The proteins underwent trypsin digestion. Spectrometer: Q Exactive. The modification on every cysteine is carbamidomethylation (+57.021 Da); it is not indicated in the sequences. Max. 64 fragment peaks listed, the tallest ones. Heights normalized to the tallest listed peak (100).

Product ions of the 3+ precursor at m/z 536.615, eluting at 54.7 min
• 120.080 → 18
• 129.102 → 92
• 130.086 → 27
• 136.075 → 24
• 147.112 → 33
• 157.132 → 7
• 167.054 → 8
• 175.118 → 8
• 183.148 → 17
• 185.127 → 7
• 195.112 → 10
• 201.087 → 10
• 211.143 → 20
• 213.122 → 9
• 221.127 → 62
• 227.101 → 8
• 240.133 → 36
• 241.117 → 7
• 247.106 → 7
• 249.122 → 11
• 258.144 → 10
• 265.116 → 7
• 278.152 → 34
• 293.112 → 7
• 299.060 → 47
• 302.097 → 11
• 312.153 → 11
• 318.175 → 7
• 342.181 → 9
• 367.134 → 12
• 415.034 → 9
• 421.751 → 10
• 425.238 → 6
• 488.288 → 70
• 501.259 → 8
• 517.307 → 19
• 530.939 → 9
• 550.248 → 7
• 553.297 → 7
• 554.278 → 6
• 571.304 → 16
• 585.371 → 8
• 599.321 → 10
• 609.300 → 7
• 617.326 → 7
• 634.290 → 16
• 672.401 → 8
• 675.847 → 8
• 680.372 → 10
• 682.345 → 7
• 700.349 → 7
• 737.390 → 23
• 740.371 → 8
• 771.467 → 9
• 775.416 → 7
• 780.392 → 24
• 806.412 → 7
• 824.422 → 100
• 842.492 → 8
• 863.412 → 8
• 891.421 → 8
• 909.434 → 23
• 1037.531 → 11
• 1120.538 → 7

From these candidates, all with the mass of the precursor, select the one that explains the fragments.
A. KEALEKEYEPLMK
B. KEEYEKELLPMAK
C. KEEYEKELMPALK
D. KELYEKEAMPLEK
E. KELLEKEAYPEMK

KEALEKEYEPLMK, listed as A. Looking at matched b and y ions, we get 13 for A, 6 for B, 6 for C, 5 for D and 5 for E.

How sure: 99%
What each peak is: 129.102 y1-H2O, 130.086 y1-NH3, 136.075 imm(Y), 147.112 y1, 213.122 b4-NH3++, 240.133 b2-H2O, 241.117 b2-NH3, 258.144 b2, 278.152 y2, 312.153 b3-NH3, 342.181 internal PLM, 425.238 b4-NH3, 488.288 y4, 530.939 p-NH3+++, 550.248 internal EKEY, 553.297 b5-H2O, 554.278 b5-NH3, 571.304 b5, 599.321 y5-H2O, 609.300 b10++, 617.326 y5, 675.847 y11++, 740.371 y12++, 780.392 y6, 891.421 y7-H2O, 909.434 y7, 1037.531 y8, 1120.538 b9